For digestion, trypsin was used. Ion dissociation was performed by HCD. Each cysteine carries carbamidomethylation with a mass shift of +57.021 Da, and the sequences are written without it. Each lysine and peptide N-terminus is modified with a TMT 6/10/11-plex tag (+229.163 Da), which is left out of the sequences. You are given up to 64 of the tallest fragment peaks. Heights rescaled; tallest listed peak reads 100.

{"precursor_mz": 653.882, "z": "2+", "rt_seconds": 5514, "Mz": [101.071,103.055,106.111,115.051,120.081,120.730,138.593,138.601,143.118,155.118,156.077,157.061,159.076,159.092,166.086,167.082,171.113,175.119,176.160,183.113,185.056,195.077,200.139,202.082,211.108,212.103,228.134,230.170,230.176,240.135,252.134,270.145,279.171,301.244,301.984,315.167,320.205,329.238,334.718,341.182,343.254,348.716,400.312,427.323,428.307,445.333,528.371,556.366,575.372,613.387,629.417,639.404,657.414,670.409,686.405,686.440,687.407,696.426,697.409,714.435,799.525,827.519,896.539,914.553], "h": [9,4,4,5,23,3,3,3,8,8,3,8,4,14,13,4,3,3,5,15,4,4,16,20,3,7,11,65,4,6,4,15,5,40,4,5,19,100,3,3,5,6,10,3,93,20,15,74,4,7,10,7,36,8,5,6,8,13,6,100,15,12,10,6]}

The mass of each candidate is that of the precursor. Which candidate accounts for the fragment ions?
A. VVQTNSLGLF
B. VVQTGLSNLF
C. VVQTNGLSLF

B
Count of matched b and y ions: 6 for A, 9 for B and 6 for C.

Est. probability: 0.99
Interpreted peaks:
- 101.071: immonium Q
- 120.081: immonium F
- 143.118: internal GL-CO
- 159.076: internal TG
- 166.086: y(1)
- 171.113: internal GL
- 200.139: internal VQ-CO
- 202.082: internal SN
- 228.134: internal VQ
- 230.170: tag ion
- 279.171: y(2)
- 301.244: a(1)
- 315.167: internal LSN
- 329.238: b(1)
- 400.312: a(2)
- 428.307: b(2)
- 528.371: a(3)
- 556.366: b(3)
- 629.417: a(4)
- 639.404: b(4)-H2O
- 657.414: b(4)
- 686.440: a(5)
- 696.426: b(5)-H2O
- 697.409: b(5)-NH3
- 714.435: b(5)
- 799.525: a(6)
- 827.519: b(6)
- 896.539: b(7)-H2O
- 914.553: b(7)